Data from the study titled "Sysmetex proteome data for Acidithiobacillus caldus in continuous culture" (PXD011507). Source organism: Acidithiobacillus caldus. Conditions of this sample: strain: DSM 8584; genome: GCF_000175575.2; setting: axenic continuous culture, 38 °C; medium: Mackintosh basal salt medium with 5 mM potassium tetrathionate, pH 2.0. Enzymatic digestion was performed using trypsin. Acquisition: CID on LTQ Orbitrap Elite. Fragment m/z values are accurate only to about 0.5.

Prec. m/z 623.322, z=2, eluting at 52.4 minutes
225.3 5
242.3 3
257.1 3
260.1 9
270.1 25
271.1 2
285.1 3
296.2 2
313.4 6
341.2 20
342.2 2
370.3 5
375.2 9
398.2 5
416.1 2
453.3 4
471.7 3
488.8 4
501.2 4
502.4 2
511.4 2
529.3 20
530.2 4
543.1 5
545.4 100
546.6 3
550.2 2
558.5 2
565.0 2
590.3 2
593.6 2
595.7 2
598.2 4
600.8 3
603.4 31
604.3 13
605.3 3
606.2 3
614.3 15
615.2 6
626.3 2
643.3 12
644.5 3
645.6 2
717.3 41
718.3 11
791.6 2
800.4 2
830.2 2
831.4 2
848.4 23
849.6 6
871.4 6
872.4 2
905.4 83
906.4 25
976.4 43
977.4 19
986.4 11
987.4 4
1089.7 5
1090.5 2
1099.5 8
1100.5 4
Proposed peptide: GVIAGMNPMDLK (near certain)
Mods: none | Elemental formula: C53H92N14O16S2 | Theoretical neutral mass: 1244.6257 Da | Share of listed intensity explained: 84% | Bond coverage: 9 of 11 | From protein: Chaperonin GroEL (groEL, A0A1E7YW66) | Residues: 106-117 | Taxon: Acidithiobacillus caldus | Neutral mass: 1244.629 Da
Peak identities:
225.3 5 none
242.3 3 none
257.1 3 none
260.1 9 y2
270.1 25 b3
271.1 2 none
285.1 3 none
296.2 2 none
313.4 6 none
341.2 20 b4
342.2 2 none
370.3 5 a5
375.2 9 y3
398.2 5 b5
416.1 2 none
453.3 4 y8^2+
471.7 3 none
488.8 4 y9^2+
501.2 4 none
502.4 2 none
511.4 2 none
529.3 20 b6
530.2 4 b6 M+1
543.1 5 none
545.4 100 y10^2+
546.6 3 none
550.2 2 none
558.5 2 none
565.0 2 none
590.3 2 none
593.6 2 none
595.7 2 none
598.2 4 none
600.8 3 none
603.4 31 y5
604.3 13 y5 M+1
605.3 3 none
606.2 3 none
614.3 15 p-18^2+
615.2 6 none
626.3 2 none
643.3 12 b7
644.5 3 b7 M+1
645.6 2 none
717.3 41 y6
718.3 11 y6 M+1
791.6 2 none
800.4 2 none
830.2 2 none
831.4 2 none
848.4 23 y7
849.6 6 none
871.4 6 b9
872.4 2 b9 M+1
905.4 83 y8
906.4 25 y8 M+1
976.4 43 y9
977.4 19 y9 M+1
986.4 11 b10
987.4 4 b10 M+1
1089.7 5 none
1090.5 2 none
1099.5 8 b11
1100.5 4 b11 M+1